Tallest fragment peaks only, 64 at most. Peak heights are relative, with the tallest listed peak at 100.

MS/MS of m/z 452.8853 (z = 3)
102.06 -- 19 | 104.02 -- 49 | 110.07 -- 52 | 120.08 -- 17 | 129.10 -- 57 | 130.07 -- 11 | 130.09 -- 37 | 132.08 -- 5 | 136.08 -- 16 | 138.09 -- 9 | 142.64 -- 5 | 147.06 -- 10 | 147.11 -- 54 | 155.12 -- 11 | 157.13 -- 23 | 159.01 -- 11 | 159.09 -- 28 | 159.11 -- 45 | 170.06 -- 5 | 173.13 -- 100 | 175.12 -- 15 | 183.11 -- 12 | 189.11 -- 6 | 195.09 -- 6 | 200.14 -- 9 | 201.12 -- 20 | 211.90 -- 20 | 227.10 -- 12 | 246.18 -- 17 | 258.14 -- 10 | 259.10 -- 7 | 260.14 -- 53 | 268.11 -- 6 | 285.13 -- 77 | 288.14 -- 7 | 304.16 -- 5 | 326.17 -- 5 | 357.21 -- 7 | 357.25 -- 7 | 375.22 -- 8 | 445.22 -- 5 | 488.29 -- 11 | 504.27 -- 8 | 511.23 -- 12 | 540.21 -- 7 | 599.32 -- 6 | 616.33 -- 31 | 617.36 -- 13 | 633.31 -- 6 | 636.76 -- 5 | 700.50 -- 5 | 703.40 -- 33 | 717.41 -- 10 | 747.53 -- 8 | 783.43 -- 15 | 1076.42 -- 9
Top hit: FHPEVNEEEVK
ID confidence: 0.99
PTMs: none | Formula: C60H89N15O21 | Precursor error: -1.2 ppm | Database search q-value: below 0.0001 | Protein: Catabolic NAD-specific glutamate dehydrogenase RocG (rocG, P39633) | Residues: 85-95 | Precursor neutral mass: 1355.634 Da
Marked peaks:
| m/z | ion |
|---|---|
| 147.11 | y1 +K |
| 246.18 | y2 +V |
| 375.22 | y3 +E |
| 504.27 | y4 +E |
| 633.31 | y5 +E |
| 285.13 | b2 +FH |
| 511.23 | b4 +PE |
| 129.10 | y1-18 |
| 130.09 | y1-17 |
| 357.21 | y3-18 |
| 102.06 | E immonium |
| 110.07 | H immonium |
| 120.08 | F immonium |

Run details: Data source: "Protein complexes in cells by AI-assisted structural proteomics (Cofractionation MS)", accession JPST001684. Sample source (organism): Bacillus subtilis subsp. subtilis str. 168. The protein sample was treated with trypsin for digestion. Instrument of acquisition: Q Exactive.